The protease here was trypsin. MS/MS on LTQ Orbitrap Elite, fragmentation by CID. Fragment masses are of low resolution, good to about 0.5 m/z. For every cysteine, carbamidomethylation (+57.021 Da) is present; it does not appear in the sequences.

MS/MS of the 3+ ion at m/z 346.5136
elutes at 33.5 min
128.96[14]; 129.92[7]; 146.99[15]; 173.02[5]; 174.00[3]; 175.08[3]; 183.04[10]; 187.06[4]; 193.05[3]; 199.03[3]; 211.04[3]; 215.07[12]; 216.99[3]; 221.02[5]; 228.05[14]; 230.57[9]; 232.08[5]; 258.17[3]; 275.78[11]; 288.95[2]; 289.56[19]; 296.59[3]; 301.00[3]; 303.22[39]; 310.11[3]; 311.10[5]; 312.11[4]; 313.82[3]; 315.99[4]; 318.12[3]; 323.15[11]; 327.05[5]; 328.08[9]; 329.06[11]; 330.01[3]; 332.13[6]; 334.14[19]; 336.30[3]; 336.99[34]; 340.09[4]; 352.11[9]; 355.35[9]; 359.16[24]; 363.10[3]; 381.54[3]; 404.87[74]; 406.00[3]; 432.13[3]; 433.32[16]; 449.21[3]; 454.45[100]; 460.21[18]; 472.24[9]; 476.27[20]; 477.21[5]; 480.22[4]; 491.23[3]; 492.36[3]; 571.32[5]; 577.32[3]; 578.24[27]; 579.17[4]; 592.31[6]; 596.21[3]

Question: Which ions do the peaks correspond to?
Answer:
146.99,y1 +K
460.21,y4 +LAE
230.57,y4²⁺
352.11,b3 +DHV
449.21,b4 +P
578.24,b5 +E
289.56,b5²⁺
334.14,b3-H2O
579.17,b5 iso1

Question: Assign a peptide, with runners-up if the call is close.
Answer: DHVPELAEK, confident

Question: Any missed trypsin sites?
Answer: The peptide contains none.

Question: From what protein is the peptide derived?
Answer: Thioredoxin (HNR31_001742, A0A7W0BXW1), residues 57 to 65.